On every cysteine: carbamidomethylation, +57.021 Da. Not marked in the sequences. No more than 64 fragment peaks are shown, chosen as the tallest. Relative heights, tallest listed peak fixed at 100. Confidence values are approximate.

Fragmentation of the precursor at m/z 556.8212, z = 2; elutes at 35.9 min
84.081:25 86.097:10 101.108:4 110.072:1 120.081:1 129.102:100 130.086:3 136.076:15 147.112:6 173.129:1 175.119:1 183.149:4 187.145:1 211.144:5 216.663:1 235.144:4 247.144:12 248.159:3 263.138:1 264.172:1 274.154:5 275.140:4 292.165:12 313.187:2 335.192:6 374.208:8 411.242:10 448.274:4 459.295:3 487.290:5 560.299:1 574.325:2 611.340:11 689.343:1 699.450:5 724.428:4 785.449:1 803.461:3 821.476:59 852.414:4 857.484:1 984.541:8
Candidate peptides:
1. KYPLYLSTK (secure)
Mods: none; Chemical formula: C54H85N11O14; Calculated mass: 1111.6277 Da; Error: +0.1 ppm; Bonds covered: 8 of 8; Protein: Isocitrate dehydrogenase [NADP] (A0A7M7GAJ9); Location: 272-280; Measured neutral mass: 1111.628 Da
Assigned peaks: y1-H2O 129.102, y7 821.476, immonium K-NH3 84.081, immonium Y 136.076, b2 292.165, y5 611.340, y7^2 411.242, immonium L/I 86.097, y8 984.541, internal YPL 374.208, y1 147.112, y3 335.192, internal PL 211.144, b2-H2O 274.154, internal PLYL 487.290, y4 448.274, y6 724.428, internal PL-CO 183.149, a1 101.108, b2-NH3 275.140, y1-NH3 130.086, y2 248.159, y7-H2O 803.461, internal PLYLS 574.325, a2 264.172

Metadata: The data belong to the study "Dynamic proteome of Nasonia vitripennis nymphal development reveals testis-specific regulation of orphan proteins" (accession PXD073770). Origin (species): Nasonia vitripennis. Digestion enzyme: trypsin. Spectra were acquired on Q Exactive HF.